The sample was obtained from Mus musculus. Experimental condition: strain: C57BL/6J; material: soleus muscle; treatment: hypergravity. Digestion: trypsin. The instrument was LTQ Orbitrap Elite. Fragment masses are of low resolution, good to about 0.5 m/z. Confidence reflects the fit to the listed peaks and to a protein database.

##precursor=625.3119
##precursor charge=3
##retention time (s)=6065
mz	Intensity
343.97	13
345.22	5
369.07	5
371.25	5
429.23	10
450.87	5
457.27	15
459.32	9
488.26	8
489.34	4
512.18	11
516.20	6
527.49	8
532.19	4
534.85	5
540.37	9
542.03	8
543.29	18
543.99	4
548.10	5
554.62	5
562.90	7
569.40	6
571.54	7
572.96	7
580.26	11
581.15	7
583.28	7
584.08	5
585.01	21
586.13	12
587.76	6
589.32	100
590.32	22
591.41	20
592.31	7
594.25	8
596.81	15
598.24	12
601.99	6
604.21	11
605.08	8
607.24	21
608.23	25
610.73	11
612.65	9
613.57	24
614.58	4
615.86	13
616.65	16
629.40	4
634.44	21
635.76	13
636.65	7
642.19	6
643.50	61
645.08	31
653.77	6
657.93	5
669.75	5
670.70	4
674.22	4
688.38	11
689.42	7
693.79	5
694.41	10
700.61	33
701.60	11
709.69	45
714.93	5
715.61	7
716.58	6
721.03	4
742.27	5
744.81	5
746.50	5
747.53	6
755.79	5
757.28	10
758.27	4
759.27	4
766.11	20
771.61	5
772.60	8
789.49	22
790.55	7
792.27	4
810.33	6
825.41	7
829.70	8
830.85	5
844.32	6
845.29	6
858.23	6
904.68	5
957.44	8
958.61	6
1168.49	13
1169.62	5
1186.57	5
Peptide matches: {"C[Pyro-carbamidomethyl]AELEEELKTVTNNLK": 0.70, "anything else": 0.30}
Precursor neutral mass: 1872.914 Da
Assignments:
  488.26 y4
  589.32 y5
  688.38 y6
  789.49 y7
  459.32 y8 2+
  580.26 y10 2+
  645.08 y11 2+
  709.69 y12 2+
  766.11 y13 2+
  343.97 b3
  457.27 b4
  844.32 b7
  957.44 b8
  543.29 b9 2+
  1186.57 b10
  643.50 b11 2+
  700.61 y12-H2O 2+
  1168.49 b10-H2O
  634.44 b11-H2O 2+
  590.32 y5 M+1
  790.55 y7 M+1
  958.61 b8 M+1
  1169.62 b10-H2O M+1